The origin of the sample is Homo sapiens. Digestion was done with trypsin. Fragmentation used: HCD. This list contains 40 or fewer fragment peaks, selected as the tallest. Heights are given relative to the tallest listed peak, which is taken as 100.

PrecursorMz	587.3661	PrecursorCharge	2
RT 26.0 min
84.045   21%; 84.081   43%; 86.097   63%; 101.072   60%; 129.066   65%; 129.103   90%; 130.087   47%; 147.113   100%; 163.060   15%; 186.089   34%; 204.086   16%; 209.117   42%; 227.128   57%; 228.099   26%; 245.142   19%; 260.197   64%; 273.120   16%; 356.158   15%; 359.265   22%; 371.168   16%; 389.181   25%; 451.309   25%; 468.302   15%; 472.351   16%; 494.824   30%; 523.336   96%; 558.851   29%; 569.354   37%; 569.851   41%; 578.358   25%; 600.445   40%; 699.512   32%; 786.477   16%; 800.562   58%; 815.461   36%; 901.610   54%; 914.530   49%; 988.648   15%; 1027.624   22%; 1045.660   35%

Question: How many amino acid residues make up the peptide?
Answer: 12 residues.

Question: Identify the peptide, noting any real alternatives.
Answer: GAGSTTVKIVLK [high]

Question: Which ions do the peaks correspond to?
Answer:
* 147.113 = y1
* 260.197 = y2
* 359.265 = y3
* 472.351 = y4
* 600.445 = y5
* 699.512 = y6
* 800.562 = y7
* 901.610 = y8
* 451.309 = y8^2
* 988.648 = y9
* 494.824 = y9^2
* 1045.660 = y10
* 523.336 = y10^2
* 558.851 = y11^2
* 129.066 = b2
* 186.089 = b3
* 273.120 = b4
* 815.461 = b9
* 914.530 = b10
* 1027.624 = b11
* 129.103 = y1-18
* 130.087 = y1-17
* 356.158 = b5-18
* 101.072 = a2
* 578.358 = precursor-18^2
* 84.081 = imm K-17
* 86.097 = imm L/I